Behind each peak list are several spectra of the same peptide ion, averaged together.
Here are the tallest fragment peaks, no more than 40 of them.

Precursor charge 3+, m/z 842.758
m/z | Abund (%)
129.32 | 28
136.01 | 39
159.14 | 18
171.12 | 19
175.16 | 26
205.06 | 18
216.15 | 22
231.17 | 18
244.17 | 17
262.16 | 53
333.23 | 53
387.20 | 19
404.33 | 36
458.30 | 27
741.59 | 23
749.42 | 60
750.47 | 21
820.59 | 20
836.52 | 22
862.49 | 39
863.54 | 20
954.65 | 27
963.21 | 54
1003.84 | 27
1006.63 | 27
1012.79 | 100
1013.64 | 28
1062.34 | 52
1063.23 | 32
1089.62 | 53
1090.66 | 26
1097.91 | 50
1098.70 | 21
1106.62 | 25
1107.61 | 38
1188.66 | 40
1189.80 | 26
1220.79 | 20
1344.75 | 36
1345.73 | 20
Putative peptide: FGQAVVSQIDHGVVNLINEEDSR - very high
Mods: none; Intensity explained: 65%
Fragment annotation: {"175.16": "y1", "205.06": "b2", "244.17": "y2-H2O", "262.16": "y2", "333.23": "b3", "387.20": "b4-NH3", "404.33": "b4", "741.59": "y13(2+)", "749.42": "y6", "750.47": "y6+i", "862.49": "y7", "863.54": "y7+i", "963.21": "y17(2+)", "1012.79": "y18(2+)", "1062.34": "y19(2+)", "1089.62": "y9", "1090.66": "y9+i", "1097.91": "y20(2+)", "1188.66": "y10", "1189.80": "y10+i", "1344.75": "y12", "1345.73": "y12+i"}

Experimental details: Sample species: Zea mays. Frag. method: HCD. Fragment masses are of low resolution, good to about 0.5 m/z.